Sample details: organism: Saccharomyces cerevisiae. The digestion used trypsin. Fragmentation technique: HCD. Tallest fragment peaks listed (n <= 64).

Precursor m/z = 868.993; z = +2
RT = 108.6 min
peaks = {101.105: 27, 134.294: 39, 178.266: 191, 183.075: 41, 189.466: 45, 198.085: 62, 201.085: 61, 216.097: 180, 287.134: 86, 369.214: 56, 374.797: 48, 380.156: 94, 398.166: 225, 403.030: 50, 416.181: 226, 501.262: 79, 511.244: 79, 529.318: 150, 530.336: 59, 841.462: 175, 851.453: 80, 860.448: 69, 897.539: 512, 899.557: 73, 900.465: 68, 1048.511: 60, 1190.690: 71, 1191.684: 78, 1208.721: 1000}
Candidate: EASQIPTIPALSPLTAK - 90%
Molecular formula: C78H133N19O25
Theoretical neutral mass: 1735.9720 Da
Neutral mass: 1735.971 Da
Explained peaks: y12+ at 1208.721 | y9+ at 897.539 | b4+ at 416.181 | b4-H2O+ at 398.166 | int SQ at 216.097 | int ASQ at 287.134 | b5-H2O+ at 511.244 | y12-NH3+ at 1191.684 | b2+ at 201.085 | int PALS at 369.214 | b2-H2O+ at 183.075